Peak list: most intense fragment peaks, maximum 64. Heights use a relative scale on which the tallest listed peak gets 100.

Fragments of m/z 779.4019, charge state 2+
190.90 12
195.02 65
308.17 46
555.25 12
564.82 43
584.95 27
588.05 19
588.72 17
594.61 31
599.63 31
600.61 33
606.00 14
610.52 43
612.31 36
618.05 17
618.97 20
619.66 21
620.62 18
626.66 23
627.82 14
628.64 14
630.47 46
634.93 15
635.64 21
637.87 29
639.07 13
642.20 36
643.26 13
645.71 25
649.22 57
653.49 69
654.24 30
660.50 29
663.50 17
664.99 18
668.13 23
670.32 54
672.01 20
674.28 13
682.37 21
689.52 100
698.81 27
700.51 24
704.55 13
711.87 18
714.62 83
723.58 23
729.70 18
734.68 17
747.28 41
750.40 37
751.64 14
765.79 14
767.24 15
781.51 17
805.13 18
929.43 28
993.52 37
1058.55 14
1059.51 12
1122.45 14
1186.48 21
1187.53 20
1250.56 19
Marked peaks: no assignments
Top candidate: none found
Precursor neutral mass: 1556.789 Da

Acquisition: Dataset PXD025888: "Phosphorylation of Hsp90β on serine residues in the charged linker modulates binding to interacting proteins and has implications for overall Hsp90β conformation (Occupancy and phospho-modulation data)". The sample was prepared from Homo sapiens. Source instrument: Orbitrap Fusion. Fragment tolerance: 0.5 m/z.